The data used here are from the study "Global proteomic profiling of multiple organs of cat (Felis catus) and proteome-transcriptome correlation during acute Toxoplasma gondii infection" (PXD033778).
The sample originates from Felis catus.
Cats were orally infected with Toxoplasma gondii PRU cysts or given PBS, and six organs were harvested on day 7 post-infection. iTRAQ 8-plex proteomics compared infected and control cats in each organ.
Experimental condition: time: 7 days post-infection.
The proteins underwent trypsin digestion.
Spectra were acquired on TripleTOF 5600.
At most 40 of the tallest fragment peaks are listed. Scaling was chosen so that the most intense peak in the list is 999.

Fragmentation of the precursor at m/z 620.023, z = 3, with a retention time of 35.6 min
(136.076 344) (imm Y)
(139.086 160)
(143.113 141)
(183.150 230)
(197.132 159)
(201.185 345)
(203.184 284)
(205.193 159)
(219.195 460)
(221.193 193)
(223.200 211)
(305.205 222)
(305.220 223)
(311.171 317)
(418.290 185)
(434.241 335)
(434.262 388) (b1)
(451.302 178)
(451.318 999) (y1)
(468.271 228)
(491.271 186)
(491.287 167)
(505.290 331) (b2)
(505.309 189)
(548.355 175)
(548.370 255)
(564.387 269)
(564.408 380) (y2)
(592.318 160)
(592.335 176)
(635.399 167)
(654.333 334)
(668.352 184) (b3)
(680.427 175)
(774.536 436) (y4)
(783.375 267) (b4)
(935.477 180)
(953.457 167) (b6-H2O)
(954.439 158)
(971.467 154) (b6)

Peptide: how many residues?
Peptide length = 11 residues.

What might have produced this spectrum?
[iTRAQ8plex]-EAYDSTLPLIK[iTRAQ8plex]
Est. probability: 99%

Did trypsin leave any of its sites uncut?
Count: 0.

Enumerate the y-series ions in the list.
y1, y2 and y4.

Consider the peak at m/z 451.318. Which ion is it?
Peak m/z 451.318 -> y1: the last residue (K), charge 1+.